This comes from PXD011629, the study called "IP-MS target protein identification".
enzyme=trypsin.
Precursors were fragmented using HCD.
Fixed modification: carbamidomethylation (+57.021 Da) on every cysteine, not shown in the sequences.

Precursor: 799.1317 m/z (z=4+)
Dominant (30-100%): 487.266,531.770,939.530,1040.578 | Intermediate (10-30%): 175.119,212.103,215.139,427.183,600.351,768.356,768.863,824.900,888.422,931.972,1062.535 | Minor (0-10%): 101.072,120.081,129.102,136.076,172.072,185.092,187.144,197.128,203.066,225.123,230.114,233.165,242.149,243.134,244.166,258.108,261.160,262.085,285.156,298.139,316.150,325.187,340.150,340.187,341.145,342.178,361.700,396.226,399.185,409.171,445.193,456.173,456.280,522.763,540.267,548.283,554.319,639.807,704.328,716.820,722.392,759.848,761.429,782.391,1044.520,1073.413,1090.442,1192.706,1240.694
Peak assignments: 101.072: Imm-Q, 136.076: Imm-Y, 172.072: b2, 175.119: y1, 187.144: int TL-CO, 197.128: int TL-H2O, 212.103: int QT-H2O, 215.139: int TL, 230.114: int QT, 242.149: int LQ, 258.108: int QE, 262.085: int M[Oxidation]N, 285.156: b3, 341.145: int DPGA, 342.178: b4, 361.700: y5++, 456.280: int LQTL, 522.763: y9-H2O++, 531.770: y9++, 548.283: int DYRI, 639.807: y11++, 704.328: y12++, 722.392: y5, 759.848: y13-NH3++, 768.356: y13++, 768.863: y13++ M+1, 824.900: y14++, 931.972: y16++, 1044.520: y9-H2O, 1062.535: y9, 1073.413: b10-NH3, 1090.442: b10
Match: GNLGM[Oxidation]NCQQALQTLIQETDPGADYRIDR
Probability correct: 0.90
Monoisotopic mass: 3192.4928 Da
Intensity explained: 56%
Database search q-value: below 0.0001
From protein: Golgi apparatus protein 1 (GLG1, Q92896)
Position in protein: 474-501
Taxon: Homo sapiens